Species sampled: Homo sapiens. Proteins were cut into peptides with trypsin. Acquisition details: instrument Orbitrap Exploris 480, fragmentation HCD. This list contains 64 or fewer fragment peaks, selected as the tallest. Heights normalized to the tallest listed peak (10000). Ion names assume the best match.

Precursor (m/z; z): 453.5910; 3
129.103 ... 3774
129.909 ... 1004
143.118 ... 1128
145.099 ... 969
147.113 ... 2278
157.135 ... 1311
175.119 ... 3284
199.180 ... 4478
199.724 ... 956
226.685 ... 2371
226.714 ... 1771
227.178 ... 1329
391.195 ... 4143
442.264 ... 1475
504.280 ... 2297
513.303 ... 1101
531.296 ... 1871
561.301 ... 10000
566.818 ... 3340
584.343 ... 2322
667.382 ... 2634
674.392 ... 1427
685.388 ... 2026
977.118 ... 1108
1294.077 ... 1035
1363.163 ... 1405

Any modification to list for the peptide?
Modifications to report: none.

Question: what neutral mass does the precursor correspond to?
1357.751 Da, i.e. (m/z − 1.00728) × 3.

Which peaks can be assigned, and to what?
y1 175.119; y3 391.195; b4 442.264; y4 504.280; b5 513.303; y5 561.301; b6 584.343; b7-H2O 667.382; y6 674.392; b7 685.388

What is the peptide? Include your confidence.
KAELAATLGLSER
Probability: 99%